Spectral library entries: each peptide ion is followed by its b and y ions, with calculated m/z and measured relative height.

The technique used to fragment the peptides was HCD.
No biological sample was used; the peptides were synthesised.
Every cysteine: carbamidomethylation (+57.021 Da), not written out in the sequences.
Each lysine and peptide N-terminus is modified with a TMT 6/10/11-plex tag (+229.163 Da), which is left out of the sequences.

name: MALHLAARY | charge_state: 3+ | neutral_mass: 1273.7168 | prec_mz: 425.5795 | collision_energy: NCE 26
mass	norm. int.	Annotation
297.174	1	y5(2+)
341.699	46	b4(2+)
361.211	3	b1
365.703	14	y6(2+)
398.241	7	b5(2+)
409.219	8	y3
432.248	27	b2
433.760	3	b6(2+)
480.257	64	y4
545.332	100	b3
547.329	2	b8(2+)
593.341	74	y5
682.391	13	b4
730.399	7	y6

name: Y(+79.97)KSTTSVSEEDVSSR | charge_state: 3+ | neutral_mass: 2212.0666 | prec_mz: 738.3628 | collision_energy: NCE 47
mass	norm. int.	Annotation
175.119	49	y1
262.151	11	y2
349.183	16	y3
415.733	2	b2(2+)
448.251	100	y4
459.249	4	b3(2+)
473.200	19	b1
509.772	6	b4(2+)
560.296	6	b5(2+)
563.278	19	y5
603.812	7	b6(2+)
653.346	5	b7(2+)
692.321	17	y6
696.862	3	b8(2+)
761.384	5	b9(2+)
821.364	8	y7
825.905	3	b10(2+)
883.419	6	b11(2+)
908.396	22	y8
1007.464	7	y9
1094.496	8	y10
1195.544	6	y11
1296.591	5	y12